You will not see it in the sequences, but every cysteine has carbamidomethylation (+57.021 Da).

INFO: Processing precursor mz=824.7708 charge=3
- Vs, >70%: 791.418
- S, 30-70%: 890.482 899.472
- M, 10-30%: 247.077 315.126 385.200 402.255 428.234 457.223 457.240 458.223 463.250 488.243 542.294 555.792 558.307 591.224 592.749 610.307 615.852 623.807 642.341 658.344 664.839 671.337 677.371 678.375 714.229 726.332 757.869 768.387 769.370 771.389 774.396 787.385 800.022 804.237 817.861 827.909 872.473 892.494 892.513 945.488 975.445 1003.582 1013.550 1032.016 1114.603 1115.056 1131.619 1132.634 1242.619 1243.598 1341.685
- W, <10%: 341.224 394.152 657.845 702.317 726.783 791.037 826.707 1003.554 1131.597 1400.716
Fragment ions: y7 (791.418), y8 (890.482), b9 (899.472), y9 (1003.582), y7-NH3 (774.396), b8-NH3 (769.370), y6 (677.371), NEA internal (315.126), NTLQ internal (457.240), y10 (1131.619), y10-NH3 (1114.603), b12 (1242.619), b8-H2O (768.387), b6 (642.341), y12-NH3^2 (664.839), y4 (463.250), y11^2 (615.852), y21-NH3^2 (1115.056), LLDD internal (457.223), b13 (1341.685), y8-H2O (872.473), b3 (341.224)
Best hit: LLNEATGSLLDDVQLVNTLQTSK
Assignment confidence: very likely, 90%
PTMs: none; Elemental formula: C106H182N28O39; Calculated mass: 2471.3119 Da; Bond coverage: 10 of 22; Measured neutral mass: 2471.291 Da

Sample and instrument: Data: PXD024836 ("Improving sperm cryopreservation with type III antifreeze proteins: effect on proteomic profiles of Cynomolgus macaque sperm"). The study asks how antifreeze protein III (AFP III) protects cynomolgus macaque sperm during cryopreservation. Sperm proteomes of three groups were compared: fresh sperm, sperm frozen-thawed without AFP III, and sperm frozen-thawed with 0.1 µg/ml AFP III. Conditions of this sample: organism: Macaca fascicularis; material: sperm. Digestion enzyme: trypsin. The spectra were recorded on timsTOF Pro.